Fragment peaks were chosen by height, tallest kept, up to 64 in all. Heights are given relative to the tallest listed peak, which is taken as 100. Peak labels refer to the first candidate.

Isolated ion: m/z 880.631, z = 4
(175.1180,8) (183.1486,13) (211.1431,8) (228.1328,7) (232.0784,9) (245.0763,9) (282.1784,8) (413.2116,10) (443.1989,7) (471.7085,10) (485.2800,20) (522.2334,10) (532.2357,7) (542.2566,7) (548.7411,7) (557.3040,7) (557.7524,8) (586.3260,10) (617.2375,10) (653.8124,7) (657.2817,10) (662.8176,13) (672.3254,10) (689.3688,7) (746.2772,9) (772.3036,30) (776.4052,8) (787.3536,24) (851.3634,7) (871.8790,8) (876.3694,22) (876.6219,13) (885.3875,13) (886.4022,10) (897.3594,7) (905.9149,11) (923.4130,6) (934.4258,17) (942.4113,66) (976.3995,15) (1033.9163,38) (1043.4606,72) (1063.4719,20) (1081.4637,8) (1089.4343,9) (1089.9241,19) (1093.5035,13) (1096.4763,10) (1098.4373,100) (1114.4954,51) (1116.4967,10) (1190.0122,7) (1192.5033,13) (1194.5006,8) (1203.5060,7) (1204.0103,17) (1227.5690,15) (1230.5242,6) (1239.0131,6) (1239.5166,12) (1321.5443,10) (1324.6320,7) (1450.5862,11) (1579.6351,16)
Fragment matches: 183.1486 internal PL-CO, 211.1431 internal PL, 245.0763 internal ED, 282.1784 internal PLA, 413.2116 y3, 443.1989 y7++, 471.7085 y8++, 522.2334 y9++, 532.2357 b9++, 542.2566 y4, 548.7411 y10-H2O++, 557.3040 b5, 557.7524 y10++, 653.8124 y12-H2O++, 657.2817 y5, 662.8176 y12++, 672.3254 b6, 772.3036 y6, 787.3536 b7, 876.3694 precursor-NH3++++, 876.6219 precursor-NH3++++ M+1, 885.3875 y7, 934.4258 b8, 942.4113 y8, 976.3995 b16++, 1033.9163 b17++, 1043.4606 y9, 1063.4719 b9, 1089.4343 b18-H2O++, 1089.9241 b18-NH3++, 1096.4763 y10-H2O, 1098.4373 b18++, 1114.4954 y10, 1192.5033 b10, 1194.5006 b20-H2O++, 1203.5060 b20++, 1204.0103 b20++ M+1, 1227.5690 y11, 1230.5242 b21-NH3++, 1239.0131 b21++, 1239.5166 b21++ M+1, 1321.5443 b11, 1324.6320 y12, 1450.5862 b12, 1579.6351 b13
Peptide candidates:
  RSALEDDFEEEEEKDEDEPLATGLDDEHEK, 99%
Mods: none | Monoisotopic mass: 3518.4969 Da | Matched intensity: 82% | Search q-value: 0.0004 | Order not fixed by the main ion series: R1-E5, K14-E16, H28-K30

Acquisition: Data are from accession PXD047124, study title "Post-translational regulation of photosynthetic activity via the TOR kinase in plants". Organism of origin: Nicotiana benthamiana. Conditions of this sample: material: leaf; treatment: AZD-8055 (TOR inhibitor); dose: 10 µM. The sample was digested using trypsin. Recorded with HCD fragmentation (instrument: Q Exactive).